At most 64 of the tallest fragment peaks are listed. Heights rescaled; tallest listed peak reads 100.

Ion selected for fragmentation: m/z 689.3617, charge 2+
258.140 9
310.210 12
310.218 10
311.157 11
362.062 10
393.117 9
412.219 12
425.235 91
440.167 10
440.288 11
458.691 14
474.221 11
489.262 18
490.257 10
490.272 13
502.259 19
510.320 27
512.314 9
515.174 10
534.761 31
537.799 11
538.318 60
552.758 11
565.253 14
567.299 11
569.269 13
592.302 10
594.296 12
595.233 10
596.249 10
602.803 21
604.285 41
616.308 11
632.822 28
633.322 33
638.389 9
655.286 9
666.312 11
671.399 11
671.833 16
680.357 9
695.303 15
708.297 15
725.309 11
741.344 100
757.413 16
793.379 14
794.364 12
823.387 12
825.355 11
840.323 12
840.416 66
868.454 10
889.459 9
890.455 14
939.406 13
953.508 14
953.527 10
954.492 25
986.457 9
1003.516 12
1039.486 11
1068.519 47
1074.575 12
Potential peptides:
#1 [+26.0157]-IGIDLVHDNVEK - 0.65
Observed mass: 1376.709 Da
Labelled peaks:
m/z 489.262: y4
m/z 604.285: y5
m/z 741.344: y6
m/z 840.416: y7
m/z 953.508: y8
m/z 1068.519: y9
m/z 534.761: y9++
m/z 310.210: b3
m/z 425.235: b4
m/z 538.318: b5
m/z 889.459: b8
m/z 1003.516: b9
m/z 502.259: b9++
m/z 616.308: b11++
m/z 258.140: y2-H2O
m/z 823.387: y7-NH3
m/z 510.320: a5
m/z 680.357: p-H2O++

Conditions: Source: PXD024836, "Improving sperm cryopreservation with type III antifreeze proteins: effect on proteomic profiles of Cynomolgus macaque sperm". Sample details: organism: Macaca fascicularis; material: sperm. Digestion: trypsin. The mass spectrometer was timsTOF Pro.